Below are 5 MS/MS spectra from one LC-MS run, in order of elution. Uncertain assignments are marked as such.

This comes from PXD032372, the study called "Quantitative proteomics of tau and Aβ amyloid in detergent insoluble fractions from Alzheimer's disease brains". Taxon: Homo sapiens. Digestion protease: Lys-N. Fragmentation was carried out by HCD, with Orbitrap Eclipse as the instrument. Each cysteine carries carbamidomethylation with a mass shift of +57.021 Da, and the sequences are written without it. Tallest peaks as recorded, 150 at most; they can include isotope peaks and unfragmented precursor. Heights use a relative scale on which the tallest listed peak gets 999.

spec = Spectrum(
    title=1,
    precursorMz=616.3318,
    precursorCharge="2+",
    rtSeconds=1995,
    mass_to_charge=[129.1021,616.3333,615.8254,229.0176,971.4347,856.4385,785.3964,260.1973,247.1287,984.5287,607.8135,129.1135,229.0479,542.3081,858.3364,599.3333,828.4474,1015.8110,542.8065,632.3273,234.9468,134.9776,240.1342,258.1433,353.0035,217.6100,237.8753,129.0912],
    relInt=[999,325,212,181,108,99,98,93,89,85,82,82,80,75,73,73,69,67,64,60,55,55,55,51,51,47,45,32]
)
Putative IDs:
- KEELVADAKVE as its M+1 isotope (99%)
Backbone bonds with an ion: 6 of 10; Source protein: Neurofilament medium polypeptide (NEFM, P07197); Residues whose order the peaks leave open: K1-E2, E3-V5, A6-D7
Explained peaks:
b2-H2O+ 240.1342
y2+ 247.1287
b2+ 258.1433
b10++ 542.3081
b10++ M+1 542.8065
b5+ 599.3333
precursor++ 615.8254
y6+ 632.3273
b7+ 785.3964
a8+ 828.4474
b8+ 856.4385
b9+ 984.5287

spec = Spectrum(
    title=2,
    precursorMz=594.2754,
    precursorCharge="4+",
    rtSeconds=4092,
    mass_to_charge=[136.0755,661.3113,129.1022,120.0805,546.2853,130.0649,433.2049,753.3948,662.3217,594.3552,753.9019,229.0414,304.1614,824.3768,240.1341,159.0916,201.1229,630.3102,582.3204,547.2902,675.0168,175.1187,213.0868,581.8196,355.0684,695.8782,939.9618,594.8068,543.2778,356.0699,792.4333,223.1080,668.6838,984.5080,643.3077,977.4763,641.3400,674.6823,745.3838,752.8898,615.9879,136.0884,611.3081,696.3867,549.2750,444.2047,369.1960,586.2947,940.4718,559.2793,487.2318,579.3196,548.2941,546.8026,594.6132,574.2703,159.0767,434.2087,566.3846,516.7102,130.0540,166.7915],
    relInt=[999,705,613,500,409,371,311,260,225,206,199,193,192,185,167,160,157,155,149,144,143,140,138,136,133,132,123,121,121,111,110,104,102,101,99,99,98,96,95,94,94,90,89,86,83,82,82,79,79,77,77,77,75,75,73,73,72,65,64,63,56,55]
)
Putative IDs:
- KEDAVSFAEKN[+0.9840]GWSYDIEER (90%)
Backbone bonds with an ion: 9 of 19; Source protein: NADH dehydrogenase [ubiquinone] iron-sulfur protein 4, mitochondrial (NDUFS4, O43181); Residues whose order the peaks leave open: K1-A4, F7-S14
Explained peaks:
immonium F 120.0805
immonium Y 136.0755
immonium W 159.0916
y1+ 175.1187
b2-H2O+ 240.1341
y2+ 304.1614
y3+ 433.2049
y3+ M+1 434.2087
b4+ 444.2047
internal KN[+0.9840]GW 487.2318
b5+ 543.2778
y4+ 546.2853
y4+ M+1 547.2902
y4+ M+2 548.2941
b6+ 630.3102
y5-H2O+ 643.3077
y5+ 661.3113
y6+ 824.3768

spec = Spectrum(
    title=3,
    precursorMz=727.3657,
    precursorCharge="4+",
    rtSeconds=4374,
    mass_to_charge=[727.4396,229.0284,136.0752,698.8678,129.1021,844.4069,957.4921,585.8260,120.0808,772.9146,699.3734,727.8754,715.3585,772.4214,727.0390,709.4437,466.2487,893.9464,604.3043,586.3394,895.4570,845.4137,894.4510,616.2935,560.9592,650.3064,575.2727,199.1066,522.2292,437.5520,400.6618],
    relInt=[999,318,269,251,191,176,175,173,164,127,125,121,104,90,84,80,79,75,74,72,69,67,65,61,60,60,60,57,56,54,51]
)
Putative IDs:
- KQETEVELYNEFPEPIKLDKN[+0.9840]DRA (85%)
Backbone bonds with an ion: 9 of 23; Source protein: Ras-related protein Rab-7a (RAB7A, P51149); Residues whose order the peaks leave open: K1-E5, N10-E11, P13-E14, P15-D19, K20-A24
Explained peaks:
b2-H2O++ 120.0808
immonium Y 136.0752
y12+++ 466.2487
y10++ 585.8260
y5+ 604.3043
b5+ 616.2935
y12++ 698.8678
y12++ M+1 699.3734
b6+ 715.3585
y13++ 772.4214
b7+ 844.4069
b7+ M+1 845.4137
y15++ 893.9464
y15++ M+1 894.4510
b8+ 957.4921

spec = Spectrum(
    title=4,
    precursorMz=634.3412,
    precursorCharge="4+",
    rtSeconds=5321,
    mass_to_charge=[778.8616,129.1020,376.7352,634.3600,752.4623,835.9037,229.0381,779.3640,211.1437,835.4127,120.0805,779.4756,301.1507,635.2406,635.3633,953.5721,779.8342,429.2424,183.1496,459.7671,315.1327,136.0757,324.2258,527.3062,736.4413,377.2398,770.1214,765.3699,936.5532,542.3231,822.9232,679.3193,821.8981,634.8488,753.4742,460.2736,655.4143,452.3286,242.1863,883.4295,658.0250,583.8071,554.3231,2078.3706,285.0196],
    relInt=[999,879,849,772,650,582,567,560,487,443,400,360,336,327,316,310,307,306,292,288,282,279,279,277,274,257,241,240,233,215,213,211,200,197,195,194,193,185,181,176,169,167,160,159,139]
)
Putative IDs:
- KTNFFGTRDVCTELLPLIKPQG (90%)
Backbone bonds with an ion: 8 of 21; Source protein: Carbonyl reductase [NADPH] 1 (CBR1, P16152); Residues whose order the peaks leave open: K1-V10, C11-E13, P20-G22
Explained peaks:
immonium F 120.0805
y3+ 301.1507
internal LLP 324.2258
y7++ 376.7352
y7++ M+1 377.2398
y4+ 429.2424
y5+ 542.3231
b10++ 583.8071
y6+ 655.4143
y7+ 752.4623
b13++ 778.8616
b13++ M+1 779.3640
b14++ 835.4127
b15-NH3++ 883.4295

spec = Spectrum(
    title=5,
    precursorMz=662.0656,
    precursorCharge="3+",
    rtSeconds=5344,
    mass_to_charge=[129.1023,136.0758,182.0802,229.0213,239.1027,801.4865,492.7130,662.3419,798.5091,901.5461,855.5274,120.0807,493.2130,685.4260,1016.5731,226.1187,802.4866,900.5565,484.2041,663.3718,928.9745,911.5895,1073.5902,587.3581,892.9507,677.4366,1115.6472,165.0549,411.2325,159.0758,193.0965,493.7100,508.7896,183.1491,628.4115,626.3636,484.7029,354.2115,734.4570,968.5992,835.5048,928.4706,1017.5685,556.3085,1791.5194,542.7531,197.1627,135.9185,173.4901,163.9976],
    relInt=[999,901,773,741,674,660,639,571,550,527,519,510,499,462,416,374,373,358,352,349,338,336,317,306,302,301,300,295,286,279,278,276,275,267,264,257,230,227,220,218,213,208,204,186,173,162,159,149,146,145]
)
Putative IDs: no reliable match